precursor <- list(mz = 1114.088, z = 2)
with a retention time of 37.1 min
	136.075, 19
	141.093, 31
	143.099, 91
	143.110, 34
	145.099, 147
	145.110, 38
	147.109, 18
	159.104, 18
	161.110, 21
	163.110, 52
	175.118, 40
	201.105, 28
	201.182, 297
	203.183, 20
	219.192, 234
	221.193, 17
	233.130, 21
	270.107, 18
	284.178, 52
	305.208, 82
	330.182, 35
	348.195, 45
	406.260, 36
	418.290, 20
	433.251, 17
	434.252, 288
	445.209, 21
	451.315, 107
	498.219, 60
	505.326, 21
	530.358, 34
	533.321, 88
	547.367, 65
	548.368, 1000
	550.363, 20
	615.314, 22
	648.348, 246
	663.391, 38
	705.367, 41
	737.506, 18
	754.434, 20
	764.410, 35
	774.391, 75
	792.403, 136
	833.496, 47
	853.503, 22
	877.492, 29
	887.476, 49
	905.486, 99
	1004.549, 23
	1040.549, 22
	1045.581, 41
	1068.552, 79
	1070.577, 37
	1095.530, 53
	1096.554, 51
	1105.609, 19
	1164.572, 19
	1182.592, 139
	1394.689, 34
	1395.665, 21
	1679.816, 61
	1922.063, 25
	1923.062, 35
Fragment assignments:
- y1, 451.315
- y2, 548.368
- y3, 663.391
- y5, 833.496
- y7, 1045.581
- b1, 434.252
- b2, 533.321
- b3, 648.348
- b4, 705.367
- b5, 792.403
- b6, 905.486
- b7, 1068.552
- b8, 1182.592
- b10, 1394.689
- b13, 1679.816
- y2-18, 530.358
- b5-18, 774.391
- b6-18, 887.476
- b8-18, 1164.572
- a1, 406.260
- a2, 505.326
- a5, 764.410
- a6, 877.492
- a7, 1040.549
- PN[Deamidated]G internal, 270.107
- PN[Deamidated]GID internal, 498.219
- immonium Y, 136.075
Possible sequences:
* [iTRAQ8plex]-EVDGSIYNPN[Deamidated]GIDPK[iTRAQ8plex] | firm, 98%
Calculated mass: 2226.1630 Da; Explained intensity: 61%; Bonds covered: 12 of 14; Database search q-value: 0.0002; Neutral mass: 2226.161 Da; Stretches of unproven order: P9-N10, G11-I12

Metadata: The sample analysed here came from Penaeus vannamei. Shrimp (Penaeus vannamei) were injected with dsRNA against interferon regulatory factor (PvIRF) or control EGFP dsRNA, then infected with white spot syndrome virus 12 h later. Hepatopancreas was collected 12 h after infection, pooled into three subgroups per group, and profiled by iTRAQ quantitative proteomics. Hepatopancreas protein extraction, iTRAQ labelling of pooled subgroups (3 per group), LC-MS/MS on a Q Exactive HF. Conditions of this sample: material: hepatopancreas; treatment: white spot syndrome virus infection; time: 12 h post infection. The proteins underwent trypsin digestion. Recorded on Q Exactive HF.